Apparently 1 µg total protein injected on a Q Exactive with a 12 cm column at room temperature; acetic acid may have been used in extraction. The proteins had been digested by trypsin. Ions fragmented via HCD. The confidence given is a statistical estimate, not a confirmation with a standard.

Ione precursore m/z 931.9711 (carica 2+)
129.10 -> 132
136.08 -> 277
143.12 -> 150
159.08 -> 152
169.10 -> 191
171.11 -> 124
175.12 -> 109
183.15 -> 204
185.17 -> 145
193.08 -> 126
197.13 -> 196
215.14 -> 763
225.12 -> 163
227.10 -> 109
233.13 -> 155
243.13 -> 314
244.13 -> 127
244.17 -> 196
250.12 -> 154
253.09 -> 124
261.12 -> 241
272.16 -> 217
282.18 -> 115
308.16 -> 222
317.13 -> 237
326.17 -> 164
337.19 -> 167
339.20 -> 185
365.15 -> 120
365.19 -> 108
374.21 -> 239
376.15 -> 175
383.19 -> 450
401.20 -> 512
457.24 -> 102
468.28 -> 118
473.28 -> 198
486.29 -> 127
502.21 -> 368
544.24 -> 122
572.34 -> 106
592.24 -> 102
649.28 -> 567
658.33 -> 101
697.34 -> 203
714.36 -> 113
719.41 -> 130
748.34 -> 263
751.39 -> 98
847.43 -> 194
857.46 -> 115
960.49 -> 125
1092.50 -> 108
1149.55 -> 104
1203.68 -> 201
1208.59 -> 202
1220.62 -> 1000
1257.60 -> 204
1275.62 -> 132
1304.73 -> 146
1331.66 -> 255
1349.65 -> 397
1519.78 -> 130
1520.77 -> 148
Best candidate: EITGIEPYLVVFHDCK, very strong
Backbone bonds with an ion: 11 of 15; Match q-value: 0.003
Peak identities: y10 at 1220.62 | a2 at 215.14 | y5 at 649.28 | b4 at 401.20 | b4-H2O at 383.19 | y11 at 1349.65 | y4 at 502.21 | b2 at 243.13 | imm. Y at 136.08 | y6 at 748.34 | y11-H2O at 1331.66 | int. PY at 261.12 | int. PYL at 374.21 | int. ITG at 272.16 | int. PYLV at 473.28 | b3-H2O at 326.17 | b2-H2O at 225.12 | int. PY-CO at 233.13 | y2 at 250.12 | int. TG at 159.08 | int. GI-CO at 143.12 | y13 isotope at 1520.77 | y1-H2O at 129.10 | int. PYLVVF at 719.41 | y13 at 1519.78 | y8 at 960.49 | int. HD at 253.09 | int. GI at 171.11 | y3 at 365.15 | int. EP at 227.10 | int. PYLVV at 572.34 | y13-H2O++ at 751.39